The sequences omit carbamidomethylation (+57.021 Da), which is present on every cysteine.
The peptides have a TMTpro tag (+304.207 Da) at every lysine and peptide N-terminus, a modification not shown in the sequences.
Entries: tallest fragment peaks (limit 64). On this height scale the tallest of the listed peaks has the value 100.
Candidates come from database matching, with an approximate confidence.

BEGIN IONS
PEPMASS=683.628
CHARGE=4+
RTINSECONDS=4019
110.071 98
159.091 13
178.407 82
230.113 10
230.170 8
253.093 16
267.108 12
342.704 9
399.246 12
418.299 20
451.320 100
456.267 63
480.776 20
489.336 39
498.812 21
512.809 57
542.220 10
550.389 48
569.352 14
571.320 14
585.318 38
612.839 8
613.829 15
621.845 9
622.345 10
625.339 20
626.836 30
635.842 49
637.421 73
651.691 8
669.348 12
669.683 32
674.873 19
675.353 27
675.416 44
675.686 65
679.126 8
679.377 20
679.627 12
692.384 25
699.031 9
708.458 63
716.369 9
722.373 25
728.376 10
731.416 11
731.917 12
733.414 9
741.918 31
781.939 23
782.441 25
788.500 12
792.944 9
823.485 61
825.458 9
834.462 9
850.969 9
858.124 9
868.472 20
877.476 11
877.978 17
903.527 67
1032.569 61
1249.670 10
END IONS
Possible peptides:
#1 LAWLDEHTLVTTSHDASVK	very strong
Elemental formula: C110[13C]14H197N27[15N]4O37
Calculated monoisotopic mass: 2730.4838 Da
Bonds covered: 16 of 18
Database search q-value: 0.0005
From protein: WD repeat-containing protein 1 (WDR1, O75083)
Position in protein: 582-600
Neutral mass: 2730.483 Da
Specificity: one end was not made by the enzyme
Fragment annotation:
- imm. H, 110.071
- imm. W, 159.091
- internal-HD, 253.093
- internal-EH, 267.108
- b1+, 418.299
- y1+, 451.320
- y6++, 480.776
- b2+, 489.336
- y2+, 550.389
- b7++, 585.318
- y9++, 625.339
- b8-H2O++, 626.836
- b8++, 635.842
- y3+, 637.421
- y10++, 674.873
- b15+++, 675.353
- b3+, 675.416
- precursor-H2O++++, 679.126
- precursor-NH3++++, 679.377
- precursor-NH3++++ isotope, 679.627
- b9++, 692.384
- b16+++, 699.031
- y4+, 708.458
- y11++, 731.416
- y11++ isotope, 731.917
- b10++, 741.918
- y12++, 781.939
- y12++ isotope, 782.441
- b4+, 788.500
- y5+, 823.485
- b13-H2O++, 877.476
- b13-H2O++ isotope, 877.978
- b5+, 903.527
- b6+, 1032.569
- y9+, 1249.670

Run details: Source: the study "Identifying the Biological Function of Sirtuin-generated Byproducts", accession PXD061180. The sample analysed here came from Homo sapiens. Sample conditions: strain: HCT116; material: cell lysate; extract: soluble fraction after 48-58 °C heat gradient; multiplexed treatments: water control, O-acetyl-ADP-ribose, ADP-ribose, nicotinamide, NAD, AMP (1 mM each). Proteolysis: trypsin. Run on Orbitrap Fusion Lumos, fragmented with HCD.